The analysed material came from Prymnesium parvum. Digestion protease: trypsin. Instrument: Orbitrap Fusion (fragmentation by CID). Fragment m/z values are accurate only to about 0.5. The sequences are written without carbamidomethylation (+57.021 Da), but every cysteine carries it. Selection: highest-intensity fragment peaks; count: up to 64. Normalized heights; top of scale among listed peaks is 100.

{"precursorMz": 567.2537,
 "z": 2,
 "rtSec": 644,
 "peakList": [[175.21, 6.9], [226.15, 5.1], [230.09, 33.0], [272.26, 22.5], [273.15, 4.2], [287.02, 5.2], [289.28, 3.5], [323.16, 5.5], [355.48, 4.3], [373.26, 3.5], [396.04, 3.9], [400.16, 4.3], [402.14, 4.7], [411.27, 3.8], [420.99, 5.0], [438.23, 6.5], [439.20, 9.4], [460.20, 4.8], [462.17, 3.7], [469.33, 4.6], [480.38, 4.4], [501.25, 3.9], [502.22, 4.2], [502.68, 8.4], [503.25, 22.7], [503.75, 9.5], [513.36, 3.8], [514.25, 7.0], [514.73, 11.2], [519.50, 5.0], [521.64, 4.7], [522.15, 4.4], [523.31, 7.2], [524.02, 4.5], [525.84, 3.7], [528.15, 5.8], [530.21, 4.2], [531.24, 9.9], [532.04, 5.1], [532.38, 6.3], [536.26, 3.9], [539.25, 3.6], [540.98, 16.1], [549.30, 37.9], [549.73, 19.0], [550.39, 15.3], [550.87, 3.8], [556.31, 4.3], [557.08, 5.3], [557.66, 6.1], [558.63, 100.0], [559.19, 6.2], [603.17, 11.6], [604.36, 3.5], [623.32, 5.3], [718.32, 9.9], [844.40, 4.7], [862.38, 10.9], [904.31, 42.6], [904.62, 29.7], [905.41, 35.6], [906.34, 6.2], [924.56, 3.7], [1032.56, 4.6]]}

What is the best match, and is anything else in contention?
TQGEDTTEPR (confident, 99%)

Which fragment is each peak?
parent-H2O++ at 558.63; y8+ at 904.31; b2+ at 230.09; a5+ at 503.25; y2+ at 272.26; y5+ at 603.17; b8+ at 862.38; y6+ at 718.32; b5+ at 531.24; b5-NH3+ at 514.25; y1+ at 175.21; b3+ at 287.02; b8-H2O+ at 844.40; y9+ at 1032.56; y4+ at 502.22; b5-H2O+ at 513.36

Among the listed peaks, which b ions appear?
b2, b3, b5 and b8.